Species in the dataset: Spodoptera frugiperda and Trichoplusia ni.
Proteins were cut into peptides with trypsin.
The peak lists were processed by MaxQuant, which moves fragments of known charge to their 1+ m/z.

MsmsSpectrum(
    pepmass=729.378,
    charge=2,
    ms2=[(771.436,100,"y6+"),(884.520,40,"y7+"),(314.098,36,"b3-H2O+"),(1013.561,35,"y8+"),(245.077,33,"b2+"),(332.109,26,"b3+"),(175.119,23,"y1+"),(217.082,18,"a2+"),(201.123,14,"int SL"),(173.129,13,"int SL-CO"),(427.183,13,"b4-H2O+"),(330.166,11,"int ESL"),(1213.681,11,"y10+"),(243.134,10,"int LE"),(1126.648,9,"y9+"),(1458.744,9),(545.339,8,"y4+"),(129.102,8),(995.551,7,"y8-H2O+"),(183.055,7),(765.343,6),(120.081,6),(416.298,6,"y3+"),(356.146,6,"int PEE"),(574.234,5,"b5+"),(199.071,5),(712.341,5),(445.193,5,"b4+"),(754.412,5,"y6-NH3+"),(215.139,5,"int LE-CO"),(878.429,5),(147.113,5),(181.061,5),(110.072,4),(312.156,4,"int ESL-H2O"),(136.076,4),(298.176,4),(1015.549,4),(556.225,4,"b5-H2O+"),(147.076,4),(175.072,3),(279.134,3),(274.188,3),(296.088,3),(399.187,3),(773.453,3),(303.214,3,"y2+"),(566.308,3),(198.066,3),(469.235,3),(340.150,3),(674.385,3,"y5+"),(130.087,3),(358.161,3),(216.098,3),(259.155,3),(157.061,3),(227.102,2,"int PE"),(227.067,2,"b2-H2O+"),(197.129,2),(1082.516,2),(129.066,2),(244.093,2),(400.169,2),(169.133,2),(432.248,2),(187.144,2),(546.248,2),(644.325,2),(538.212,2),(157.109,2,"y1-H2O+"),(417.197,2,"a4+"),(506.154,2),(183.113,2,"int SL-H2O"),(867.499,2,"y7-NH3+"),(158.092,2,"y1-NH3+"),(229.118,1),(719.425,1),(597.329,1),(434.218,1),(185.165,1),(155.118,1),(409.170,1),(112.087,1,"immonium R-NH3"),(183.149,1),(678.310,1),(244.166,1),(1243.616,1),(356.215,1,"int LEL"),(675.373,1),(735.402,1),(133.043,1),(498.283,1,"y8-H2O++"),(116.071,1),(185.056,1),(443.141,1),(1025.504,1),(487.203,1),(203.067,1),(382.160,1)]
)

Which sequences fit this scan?
DESLELPEEIKR [near certain]

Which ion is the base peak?
What appears at m/z 771.436 is y6+, namely the last 6 residues (PEEIKR), charge 1+.

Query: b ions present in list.
b2, b3, b4 and b5.

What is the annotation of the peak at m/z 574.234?
The signal at m/z 574.234 is annotated b5+: the first 5 residues (DESLE), charge 1+.